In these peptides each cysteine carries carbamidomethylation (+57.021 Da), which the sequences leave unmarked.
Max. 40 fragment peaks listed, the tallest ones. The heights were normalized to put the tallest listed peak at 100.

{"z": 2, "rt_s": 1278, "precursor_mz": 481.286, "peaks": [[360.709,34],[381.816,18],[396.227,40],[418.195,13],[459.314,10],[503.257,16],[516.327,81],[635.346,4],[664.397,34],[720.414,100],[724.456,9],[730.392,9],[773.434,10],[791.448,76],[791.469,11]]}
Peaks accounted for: 360.709 y7++, 396.227 y8++, 503.257 b6, 516.327 y5, 720.414 y7, 791.448 y8
Possible identities:
- GLAGFGGVKR (confidence 90%)
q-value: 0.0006; Protein's organism: Caulobacter vibrioides; Residues the ladder does not order: G1-L2, G4-F5, G7-R10

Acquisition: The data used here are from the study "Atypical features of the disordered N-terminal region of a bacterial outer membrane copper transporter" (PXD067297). Taxon: Caulobacter vibrioides NA1000. Sample conditions: strain: NA1000; medium: PYE. Digestion of the proteins employed trypsin. Measured on timsTOF Pro.